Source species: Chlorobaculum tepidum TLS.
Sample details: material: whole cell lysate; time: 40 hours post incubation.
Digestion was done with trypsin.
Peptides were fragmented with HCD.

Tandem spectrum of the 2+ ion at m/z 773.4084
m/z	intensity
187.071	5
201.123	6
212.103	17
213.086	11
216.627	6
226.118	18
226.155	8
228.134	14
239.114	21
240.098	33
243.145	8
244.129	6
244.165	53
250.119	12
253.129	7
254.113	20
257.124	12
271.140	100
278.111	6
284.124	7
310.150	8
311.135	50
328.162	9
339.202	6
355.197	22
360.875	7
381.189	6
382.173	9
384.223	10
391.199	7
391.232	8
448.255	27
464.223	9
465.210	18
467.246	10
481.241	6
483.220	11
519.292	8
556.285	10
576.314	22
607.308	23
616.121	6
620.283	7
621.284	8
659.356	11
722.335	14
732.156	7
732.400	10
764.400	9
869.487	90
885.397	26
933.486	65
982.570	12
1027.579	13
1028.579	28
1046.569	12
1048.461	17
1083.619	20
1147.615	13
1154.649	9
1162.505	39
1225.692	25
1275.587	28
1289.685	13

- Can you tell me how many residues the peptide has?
  Its length is 15 residues.

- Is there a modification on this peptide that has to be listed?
  Yep: oxidation on M9.

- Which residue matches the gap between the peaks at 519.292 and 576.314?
  They sit 57.022 apart, and that matches glycine (G) (residue mass 57.021).

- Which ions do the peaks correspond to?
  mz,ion
391.23,y3
448.26,y4
519.29,y5
576.31,y6
933.49,y9
467.25,y9(2+)
1046.57,y10
1147.62,y11
1289.69,y13
257.12,b2
328.16,b3
869.49,y9-CH4SO
982.57,y10-CH4SO
1083.62,y11-CH4SO
1154.65,y12-CH4SO
1225.69,y13-CH4SO
239.11,b2-H2O
240.10,b2-NH3
310.15,b3-H2O
311.14,b3-NH3
381.19,b4-H2O
382.17,b4-NH3
483.22,b5-NH3
764.40,p-H2O(2+)
226.12,int AGP
244.13,int AAT
271.14,int QAA

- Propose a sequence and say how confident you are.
  QQAATLPIM[+15.9949]GAGPFK
Match probability: 0.85
Runners-up: QQAATLPIM[+15.9949]GAGFPK (prob. 0.10)

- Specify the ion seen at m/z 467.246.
  The peak at m/z 467.246 is y9(2+): the last 9 residues (PIMGAGPFK), charge 2+.